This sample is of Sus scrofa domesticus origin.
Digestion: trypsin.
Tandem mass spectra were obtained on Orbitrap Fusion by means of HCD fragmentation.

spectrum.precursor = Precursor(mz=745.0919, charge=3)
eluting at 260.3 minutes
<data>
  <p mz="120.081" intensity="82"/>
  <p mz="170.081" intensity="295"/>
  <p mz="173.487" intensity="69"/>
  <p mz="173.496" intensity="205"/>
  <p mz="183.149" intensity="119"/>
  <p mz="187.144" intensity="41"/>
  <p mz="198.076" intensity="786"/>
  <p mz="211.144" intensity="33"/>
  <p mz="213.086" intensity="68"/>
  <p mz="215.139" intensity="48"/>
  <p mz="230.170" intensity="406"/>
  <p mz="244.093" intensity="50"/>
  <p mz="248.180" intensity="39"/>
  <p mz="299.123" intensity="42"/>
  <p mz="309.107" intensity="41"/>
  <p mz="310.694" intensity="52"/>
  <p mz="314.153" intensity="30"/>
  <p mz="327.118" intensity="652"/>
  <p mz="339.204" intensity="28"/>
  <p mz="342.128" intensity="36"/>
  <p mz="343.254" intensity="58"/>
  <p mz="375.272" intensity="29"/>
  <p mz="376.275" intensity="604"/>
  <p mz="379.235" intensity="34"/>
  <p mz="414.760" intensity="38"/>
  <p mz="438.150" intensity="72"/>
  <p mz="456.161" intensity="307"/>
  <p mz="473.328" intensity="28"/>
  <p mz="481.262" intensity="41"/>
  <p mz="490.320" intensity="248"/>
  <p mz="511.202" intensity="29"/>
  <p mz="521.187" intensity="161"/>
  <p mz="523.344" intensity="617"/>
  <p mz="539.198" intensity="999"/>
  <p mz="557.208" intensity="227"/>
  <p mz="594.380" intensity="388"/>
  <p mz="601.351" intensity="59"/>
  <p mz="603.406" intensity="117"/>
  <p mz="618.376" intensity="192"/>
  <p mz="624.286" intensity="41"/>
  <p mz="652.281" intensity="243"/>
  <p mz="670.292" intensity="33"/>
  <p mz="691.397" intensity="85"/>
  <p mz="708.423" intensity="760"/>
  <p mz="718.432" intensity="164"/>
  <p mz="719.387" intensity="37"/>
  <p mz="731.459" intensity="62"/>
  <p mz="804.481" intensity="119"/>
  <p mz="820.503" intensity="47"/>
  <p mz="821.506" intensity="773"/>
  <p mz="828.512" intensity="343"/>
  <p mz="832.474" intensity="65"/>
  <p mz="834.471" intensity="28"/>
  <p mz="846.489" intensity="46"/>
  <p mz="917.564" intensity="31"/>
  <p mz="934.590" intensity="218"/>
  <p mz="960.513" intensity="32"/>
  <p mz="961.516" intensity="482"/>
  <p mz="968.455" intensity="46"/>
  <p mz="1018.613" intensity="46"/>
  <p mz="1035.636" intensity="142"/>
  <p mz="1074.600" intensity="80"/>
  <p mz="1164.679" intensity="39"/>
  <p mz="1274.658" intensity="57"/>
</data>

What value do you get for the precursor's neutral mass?
Take the m/z, subtract 1.00728, multiply what remains by 3, and you get 2232.254 Da.

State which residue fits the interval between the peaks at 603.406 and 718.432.
The separation is 115.026, consistent with aspartate (D) at residue mass 115.027.

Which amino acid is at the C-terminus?
K = lysine.

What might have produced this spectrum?
(tmt)-LFLDQDLMSLPIQNK(tmt), 99%

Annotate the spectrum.
376.275 [y1 +K(tmt)] | 618.376 [y3 +QN] | 731.459 [y4 +I] | 828.512 [y5 +P] | 414.760 [y5++] | 343.254 [b1 +(tmt)-L] | 490.320 [b2 +F] | 603.406 [b3 +L] | 718.432 [b4 +D] | 846.489 [b5 +Q] | 961.516 [b6 +D] | 1074.600 [b7 +L] | 601.351 [y3-NH3] | 1274.658 [b9-H2O] | 339.204 [internal-PIQ] | 120.081 [immonium F] | 230.170 [whole tag]

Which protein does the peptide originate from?
Ferrochelatase (FECH, D0G7F9), residues 90 to 104.

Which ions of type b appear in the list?
b1, b2, b3, b4, b5, b6 and b7.

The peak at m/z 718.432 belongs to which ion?
m/z 718.432 is due to b4, that is, the first 4 residues (LFLD), charge 1+.

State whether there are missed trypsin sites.
No, none.